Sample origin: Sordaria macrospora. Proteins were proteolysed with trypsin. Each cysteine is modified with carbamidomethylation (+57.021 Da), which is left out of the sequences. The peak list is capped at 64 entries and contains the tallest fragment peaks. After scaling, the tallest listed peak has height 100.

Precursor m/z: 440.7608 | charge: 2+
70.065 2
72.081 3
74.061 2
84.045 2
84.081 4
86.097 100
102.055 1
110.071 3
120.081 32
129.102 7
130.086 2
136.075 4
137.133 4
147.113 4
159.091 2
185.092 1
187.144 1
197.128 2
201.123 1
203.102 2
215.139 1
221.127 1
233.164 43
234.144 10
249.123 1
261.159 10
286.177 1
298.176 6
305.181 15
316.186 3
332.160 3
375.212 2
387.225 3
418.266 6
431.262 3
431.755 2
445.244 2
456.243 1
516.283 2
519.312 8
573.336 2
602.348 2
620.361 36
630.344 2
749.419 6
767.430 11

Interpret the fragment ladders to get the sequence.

The precursor appears at m/z 440.7608 with charge 2+; its neutral mass is 879.507 Da.

y series, read from the C-terminus, beginning at water plus a proton (19.018):
y1 147.113: +128.095 = K
y2 234.144: +87.031 = S
y3 305.181: +71.037 = A
y4 418.266: +113.085 = L/I
y5 519.312: +101.046 = T
y6 620.361: +101.049 = T
y7 767.430: +147.069 = F
Step from the final y ion to the whole peptide (MH+): 113.08 = L/I

Spectrum assigned to IFTTIASK (calc. 879.507 Da). Note that the steps do not separate L from I.

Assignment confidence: high, 99%
Labelled peaks: imm T = 74.061, imm K-17 = 84.081, imm L/I = 86.097, imm F = 120.081, y1-18 = 129.102, y1-17 = 130.086, y1 = 147.113, internal TT-18 = 185.092, internal TI-28 = 187.144, internal TI-18 = 197.128, y4-17(2+) = 201.123, internal TT = 203.102, internal TI = 215.139, internal FT-28 = 221.127, a2 = 233.164, y2 = 234.144, internal FT = 249.123, b2 = 261.159, internal TIA = 286.177, internal TTI-18 = 298.176, y3 = 305.181, internal TTI = 316.186, y7-18(2+) = 375.212, internal TTIA = 387.225, y4 = 418.266, p-18(2+) = 431.755, b4-18 = 445.244, y5 = 519.312, y6-18 = 602.348, y6 = 620.361, y7-18 = 749.419, y7 = 767.430